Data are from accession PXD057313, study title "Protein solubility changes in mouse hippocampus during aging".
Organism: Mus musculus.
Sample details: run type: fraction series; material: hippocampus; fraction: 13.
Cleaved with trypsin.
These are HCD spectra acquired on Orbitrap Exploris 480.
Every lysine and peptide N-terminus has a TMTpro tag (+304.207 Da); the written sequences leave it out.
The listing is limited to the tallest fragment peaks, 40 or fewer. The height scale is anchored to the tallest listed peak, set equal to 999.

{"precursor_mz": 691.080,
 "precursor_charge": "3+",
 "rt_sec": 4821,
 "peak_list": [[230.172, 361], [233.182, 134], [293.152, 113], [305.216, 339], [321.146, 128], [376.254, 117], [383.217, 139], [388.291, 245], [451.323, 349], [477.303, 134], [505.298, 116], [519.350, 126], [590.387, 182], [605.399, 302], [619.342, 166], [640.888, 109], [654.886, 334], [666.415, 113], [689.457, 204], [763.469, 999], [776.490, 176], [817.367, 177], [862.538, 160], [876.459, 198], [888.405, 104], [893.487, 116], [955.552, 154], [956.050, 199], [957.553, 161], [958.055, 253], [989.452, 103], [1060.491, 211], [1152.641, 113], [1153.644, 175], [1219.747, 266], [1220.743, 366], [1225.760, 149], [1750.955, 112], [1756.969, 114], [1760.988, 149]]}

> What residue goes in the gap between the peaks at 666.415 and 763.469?
Taking the difference yields 97.054, in agreement with proline (P), residue mass 97.053.

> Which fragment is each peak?
mz,ion
305.216,tag ion
376.254,b1
451.323,y1
477.303,a2
505.298,b2
619.342,b3
654.886,b6²⁺
666.415,y3
763.469,y4
876.459,b5

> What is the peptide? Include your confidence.
AENAWKPSQK [99%]

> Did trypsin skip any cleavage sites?
No.

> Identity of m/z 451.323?
m/z 451.323 represents y1, namely the last residue (K), charge 1+.

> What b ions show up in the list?
b1, b2, b3, b5 and b6.